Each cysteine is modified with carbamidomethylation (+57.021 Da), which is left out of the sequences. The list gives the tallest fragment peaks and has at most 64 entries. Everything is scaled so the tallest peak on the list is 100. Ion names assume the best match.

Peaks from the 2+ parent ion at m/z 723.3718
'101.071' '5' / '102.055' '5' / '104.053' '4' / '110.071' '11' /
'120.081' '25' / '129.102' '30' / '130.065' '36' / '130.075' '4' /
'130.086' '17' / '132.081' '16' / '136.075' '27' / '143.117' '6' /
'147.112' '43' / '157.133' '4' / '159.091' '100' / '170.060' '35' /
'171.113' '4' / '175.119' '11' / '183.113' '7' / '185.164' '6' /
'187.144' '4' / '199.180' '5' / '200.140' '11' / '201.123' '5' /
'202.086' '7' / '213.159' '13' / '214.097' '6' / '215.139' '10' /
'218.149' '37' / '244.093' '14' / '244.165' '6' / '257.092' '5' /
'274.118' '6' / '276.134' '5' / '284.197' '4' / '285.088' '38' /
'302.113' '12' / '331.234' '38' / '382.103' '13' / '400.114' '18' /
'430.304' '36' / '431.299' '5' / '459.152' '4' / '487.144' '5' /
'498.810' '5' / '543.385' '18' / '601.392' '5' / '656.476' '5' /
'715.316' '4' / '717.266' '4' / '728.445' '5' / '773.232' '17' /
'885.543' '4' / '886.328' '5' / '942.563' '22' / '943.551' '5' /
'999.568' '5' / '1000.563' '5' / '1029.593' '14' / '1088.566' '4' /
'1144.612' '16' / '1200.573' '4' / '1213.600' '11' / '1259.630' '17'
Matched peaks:
129.10 → y1-H2O
130.09 → y1-NH3
147.11 → y1
159.09 → immonium W
185.16 → internal IV-CO
200.14 → y2-H2O
201.12 → y2-NH3
213.16 → internal IV
218.15 → y2
274.12 → a2
284.20 → internal VLA
302.11 → b2
331.23 → y3
430.30 → y4
543.39 → y5
656.48 → y6
773.23 → b7-NH3
885.54 → y8
886.33 → b8-NH3
942.56 → y9
1029.59 → y10
1144.61 → y11
1259.63 → y12
Suggested sequence: WDDSGNDIIVLAK
Estimated probability: 0.90
Other candidates: n/a
Formula: C64H100N16O22
Precursor error: +6.4 ppm
Intensity explained: 54%
Bond coverage: 11 of 12
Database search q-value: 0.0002
Observed mass: 1444.729 Da

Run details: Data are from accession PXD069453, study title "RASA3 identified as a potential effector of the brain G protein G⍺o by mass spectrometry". Organism: Mus musculus. Conditions of this sample: material: whole brain lysate immunoprecipitate; treatment: anti-Gαo IP, GTPγS; dose: 100 µM nucleotide; extract: gel plug in-gel tryptic digest. Protease: trypsin. Spectra were recorded on Q Exactive Plus using HCD fragmentation.